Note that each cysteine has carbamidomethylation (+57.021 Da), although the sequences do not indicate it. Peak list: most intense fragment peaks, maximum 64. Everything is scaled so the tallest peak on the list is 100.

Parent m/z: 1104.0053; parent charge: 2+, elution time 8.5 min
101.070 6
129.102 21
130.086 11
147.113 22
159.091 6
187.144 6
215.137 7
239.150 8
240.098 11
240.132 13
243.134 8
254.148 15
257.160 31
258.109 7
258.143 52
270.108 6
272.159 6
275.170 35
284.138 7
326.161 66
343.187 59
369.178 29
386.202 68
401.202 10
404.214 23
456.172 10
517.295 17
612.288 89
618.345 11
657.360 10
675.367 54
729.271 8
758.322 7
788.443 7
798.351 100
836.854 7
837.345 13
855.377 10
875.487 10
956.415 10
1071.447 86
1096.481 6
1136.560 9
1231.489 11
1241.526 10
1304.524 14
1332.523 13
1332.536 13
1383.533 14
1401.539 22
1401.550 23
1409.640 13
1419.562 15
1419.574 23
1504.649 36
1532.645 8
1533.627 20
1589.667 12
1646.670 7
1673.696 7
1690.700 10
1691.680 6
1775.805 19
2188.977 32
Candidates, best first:
#1 WRPGDADGTDCTSIGTIEQK (prob. 0.99)
Elemental formula: C91H143N27O35S; Theoretical neutral mass: 2205.9961 Da; Mass error: -0.0 ppm; Matched intensity: 82%; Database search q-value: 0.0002; Observed mass: 2205.996 Da
Peak assignments: 101.070: Imm-Q; 129.102: y1-H2O; 130.086: y1-NH3; 147.113: y1; 159.091: Imm-W; 187.144: int TI-CO; 215.137: int TI; 240.098: int EQ-H2O; 243.134: int IE; 254.148: int IGT-H2O; 257.160: y2-H2O; 258.109: int EQ; 258.143: y2-NH3; 270.108: int PGD; 272.159: int IGT; 275.170: y2; 326.161: b2-NH3; 343.187: b2; 386.202: y3-H2O; 401.202: int GTIE; 404.214: y3; 456.172: int PGDAD; 517.295: y4; 612.288: b5; 618.345: y5; 657.360: y6-H2O; 675.367: y6; 758.322: b14-NH3^2; 788.443: y7; 798.351: b7; 836.854: b16-H2O^2; 837.345: b16-NH3^2; 855.377: b8; 875.487: y8; 956.415: b9; 1071.447: b10; 1136.560: y10; 1231.489: b11; 1304.524: a12; 1332.523: b12; 1401.550: b13-H2O; 1409.640: y13; 1419.562: b13; 1504.649: a14; 1532.645: b14; 1589.667: b15; 1673.696: b16-NH3; 1690.700: b16

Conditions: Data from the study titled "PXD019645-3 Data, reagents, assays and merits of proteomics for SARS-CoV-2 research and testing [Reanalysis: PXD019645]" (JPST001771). Recorded for this sample: material: cells. Proteins were proteolysed with trypsin. Measured on Orbitrap Fusion Lumos.